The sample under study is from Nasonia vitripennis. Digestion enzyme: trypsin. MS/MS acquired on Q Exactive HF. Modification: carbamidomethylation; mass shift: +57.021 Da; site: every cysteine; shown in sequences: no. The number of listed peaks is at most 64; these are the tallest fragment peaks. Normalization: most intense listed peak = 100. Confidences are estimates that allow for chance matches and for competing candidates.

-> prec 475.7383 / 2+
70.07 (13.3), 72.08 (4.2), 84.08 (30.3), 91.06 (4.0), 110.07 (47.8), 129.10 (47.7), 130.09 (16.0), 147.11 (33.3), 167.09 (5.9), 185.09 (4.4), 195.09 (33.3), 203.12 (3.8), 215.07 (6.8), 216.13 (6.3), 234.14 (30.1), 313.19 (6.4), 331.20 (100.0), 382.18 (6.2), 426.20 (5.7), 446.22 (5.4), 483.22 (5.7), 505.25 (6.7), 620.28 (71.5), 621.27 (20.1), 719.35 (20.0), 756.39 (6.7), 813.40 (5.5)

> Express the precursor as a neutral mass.
(m/z − 1.00728) × 2 = 949.462 Da.

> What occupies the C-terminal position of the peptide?
Lysine (K).

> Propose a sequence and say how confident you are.
HGPNVDPSK 99%

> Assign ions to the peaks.
y3 = 331.20 | b6 = 620.28 | Imm-H = 110.07 | y1-H2O = 129.10 | y1 = 147.11 | b2 = 195.09 | Imm-K-NH3 = 84.08 | y2 = 234.14 | y1-NH3 = 130.09 | Imm-P = 70.07 | y7 = 756.39 | b5 = 505.25 | y3-H2O = 313.19 | y2-H2O = 216.13 | a2 = 167.09 | internal-PNVD = 426.20 | y8 = 813.40 | y4 = 446.22 | internal-PS = 185.09 | Imm-V = 72.08

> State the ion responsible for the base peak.
At m/z 331.20: y3, corresponding to the last 3 residues (PSK), charge 1+.